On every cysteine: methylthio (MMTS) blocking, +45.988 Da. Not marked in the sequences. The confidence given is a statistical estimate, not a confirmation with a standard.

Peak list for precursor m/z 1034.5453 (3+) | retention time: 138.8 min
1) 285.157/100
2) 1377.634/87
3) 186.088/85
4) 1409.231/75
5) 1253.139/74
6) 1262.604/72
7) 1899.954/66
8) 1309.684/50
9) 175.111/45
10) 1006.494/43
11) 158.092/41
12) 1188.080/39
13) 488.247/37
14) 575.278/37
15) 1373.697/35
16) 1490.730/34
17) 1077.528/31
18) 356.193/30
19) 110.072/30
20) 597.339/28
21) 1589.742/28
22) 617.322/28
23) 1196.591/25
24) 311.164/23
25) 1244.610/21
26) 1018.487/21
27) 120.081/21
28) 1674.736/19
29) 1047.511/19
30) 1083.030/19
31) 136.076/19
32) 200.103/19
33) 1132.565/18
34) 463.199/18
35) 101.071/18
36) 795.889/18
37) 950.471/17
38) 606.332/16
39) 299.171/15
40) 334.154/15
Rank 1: NAVAQLIQVAGHPNVVIN[Deamidated]NAAGNFISPSER
Estimated confidence: 95%
Mods: deamidation on N18 | Formula: C135H217N41O43 | Theoretical neutral mass: 3100.6054 Da | Mass error: +2.8 ppm | Explained intensity: 83% | Order not shown by the fragments: N1-A2, G11-H12, P13-V16, N19-A20, G22-I25, P27-R30
Annotated peaks: 285.16 [b3], 1377.63 [y13], 186.09 [b2], 1409.23 [y27^2], 1253.14 [y24^2], 1262.60 [y12], 1899.95 [y18], 1309.68 [y25^2], 1006.49 [y9], 158.09 [a2], 1188.08 [y23-17^2], 488.25 [y4], 575.28 [y5], 1373.70 [y26^2], 1490.73 [y14], 1077.53 [y10], 356.19 [b4], 110.07 [immonium H], 597.34 [b6], 1196.59 [y23^2], 1244.61 [y12-18], 120.08 [immonium F], 1047.51 [y20^2], 1083.03 [y21^2], 200.10 [int. AQ], 1132.57 [y22^2], 101.07 [immonium Q], 950.47 [y18^2], 299.17 [int. VAQ]

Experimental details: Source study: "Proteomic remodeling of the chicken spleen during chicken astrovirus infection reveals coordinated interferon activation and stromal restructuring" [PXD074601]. Taxon: Gallus gallus. The sample: strain: specific-pathogen-free White Leghorn; material: spleen; time: 4 days post-infection. Peptides were generated by digestion with trypsin. Spectra from Q Exactive.